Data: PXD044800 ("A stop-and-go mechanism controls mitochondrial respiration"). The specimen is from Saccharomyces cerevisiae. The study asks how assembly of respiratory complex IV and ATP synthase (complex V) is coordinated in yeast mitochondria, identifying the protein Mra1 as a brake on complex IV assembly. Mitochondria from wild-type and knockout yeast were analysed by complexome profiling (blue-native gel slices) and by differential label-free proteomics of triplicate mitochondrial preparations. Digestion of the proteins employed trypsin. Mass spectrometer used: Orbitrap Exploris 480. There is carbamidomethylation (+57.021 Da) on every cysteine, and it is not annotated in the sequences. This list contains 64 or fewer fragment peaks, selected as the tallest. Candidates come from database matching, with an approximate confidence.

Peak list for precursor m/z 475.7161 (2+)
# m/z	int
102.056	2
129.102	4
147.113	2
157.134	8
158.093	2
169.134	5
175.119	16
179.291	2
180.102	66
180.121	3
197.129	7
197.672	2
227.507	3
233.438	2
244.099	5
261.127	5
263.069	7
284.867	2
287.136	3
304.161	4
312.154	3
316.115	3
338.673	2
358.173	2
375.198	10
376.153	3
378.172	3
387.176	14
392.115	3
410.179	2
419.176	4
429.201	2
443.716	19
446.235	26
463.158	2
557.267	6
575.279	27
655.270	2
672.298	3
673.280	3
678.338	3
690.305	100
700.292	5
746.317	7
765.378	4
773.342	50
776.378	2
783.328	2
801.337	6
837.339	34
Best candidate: IM(ox)DEAAER
Probability correct: 0.99
Monoisotopic mass: 949.4175 Da | Error: +0.2 ppm | Matched intensity: 71% | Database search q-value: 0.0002 | Protein's organism: Saccharomyces cerevisiae | Observed mass: 949.418 Da | Stretches of unproven order: none
Peaks accounted for:
175.119 y1
304.161 y2
375.198 y3
446.235 y4
575.279 y5
690.305 y6
837.339 y7
419.176 y7++
261.127 b2
376.153 b3
158.093 y1-NH3
287.136 y2-NH3
358.173 y3-NH3
557.267 y5-H2O
672.298 y6-H2O
673.280 y6-NH3
773.342 y7-CH4SO
387.176 y7-CH4SO++
197.129 b2-CH4SO
312.154 b3-CH4SO
443.716 precursor-CH4SO++
263.069 int M(ox)D
316.115 int DEA
392.115 int M(ox)DE
102.056 immonium E